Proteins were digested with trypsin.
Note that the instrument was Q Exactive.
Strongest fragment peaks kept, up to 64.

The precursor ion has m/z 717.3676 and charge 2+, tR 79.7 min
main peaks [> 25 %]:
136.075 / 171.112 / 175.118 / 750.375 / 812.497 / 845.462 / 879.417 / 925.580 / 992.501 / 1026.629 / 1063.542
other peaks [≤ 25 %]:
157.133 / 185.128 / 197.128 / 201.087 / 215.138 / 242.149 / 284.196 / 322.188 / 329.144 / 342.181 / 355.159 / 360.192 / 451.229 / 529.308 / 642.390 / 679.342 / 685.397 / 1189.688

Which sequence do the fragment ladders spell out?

Precursor m/z 717.3676 at 2+ works out to 1432.721 Da neutral mass.

y series (read from the C-terminus; start 19.018, water plus a proton):
y1 175.118: +156.100 = R
y2 322.188: +147.070 = F
y3 451.229: +129.041 = E
y5 679.342: +228.113 = possibly D + L/I, or E + V, or M + P
y6 750.375: +71.033 = A
y7 879.417: +129.042 = E
y8 992.501: +113.084 = L/I
y9 1063.542: +71.041 = A
Going from the last y ion to the whole peptide (MH+): 370.19 = unidentified residues

b series (read from the N-terminus; start 1.007, a proton):
b2 171.112: +170.105 = possibly A + V, or G + L/I
b3 242.149: +71.037 = A

From b 242.149, y 1063.542 and the neutral mass: 129.04 = E

So far the sequence reads [gap 170.105]AEALEA[gap 228.113]EFR, with masses in place of the unread parts. Leu and Ile weigh the same, so both are written L.

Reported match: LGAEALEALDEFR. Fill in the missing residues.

LG weighs 170.106, for the gap of 170.105.
LD weighs 228.111, for the gap of 228.113.
Calculated mass 1432.720 Da; observed 1432.721 Da.

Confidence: high
Assignments:
157.133: int(AL-CO)
171.112: b2
175.118: y1
185.128: int(AL)
201.087: int(AE)
242.149: b3
322.188: y2
329.144: int(GAEA)
451.229: y3
679.342: y5
750.375: y6
879.417: y7
992.501: y8
1063.542: y9